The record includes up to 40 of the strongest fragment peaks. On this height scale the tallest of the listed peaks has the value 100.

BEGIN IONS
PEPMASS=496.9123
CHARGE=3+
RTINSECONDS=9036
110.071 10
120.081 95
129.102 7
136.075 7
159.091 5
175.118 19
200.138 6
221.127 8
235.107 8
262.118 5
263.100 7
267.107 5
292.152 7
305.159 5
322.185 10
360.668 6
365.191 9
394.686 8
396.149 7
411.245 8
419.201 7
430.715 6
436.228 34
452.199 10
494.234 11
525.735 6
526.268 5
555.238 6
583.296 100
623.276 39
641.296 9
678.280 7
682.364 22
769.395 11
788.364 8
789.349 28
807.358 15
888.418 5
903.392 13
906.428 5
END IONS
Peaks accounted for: 583.296 -> y4; 120.081 -> immonium F; 623.276 -> b5; 436.228 -> y3; 789.349 -> b7-H2O; 682.364 -> y5; 175.118 -> y1; 807.358 -> b7; 494.234 -> b4; 769.395 -> y6; 110.071 -> immonium H; 322.185 -> y2; 365.191 -> b3; 419.201 -> y3-NH3; 396.149 -> int(HEE); 292.152 -> y4^2; 360.668 -> b6^2; 200.138 -> a2; 267.107 -> int(HE); 906.428 -> b8; 305.159 -> y2-NH3; 262.118 -> int(FN); 888.418 -> b8-H2O
Rank 1: NLHEEPSVFNFR (almost certain)
Molecular formula: C67H97N19O20
Precursor error: -0.4 ppm
Intensity explained: 78%
Bonds covered: 9 of 11
Measured neutral mass: 1487.715 Da

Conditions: The sample: organism: Synechococcus; treatment: cyanophage infection. The peptides result from digestion with trypsin. Precursors were fragmented using HCD; instrument: Q Exactive.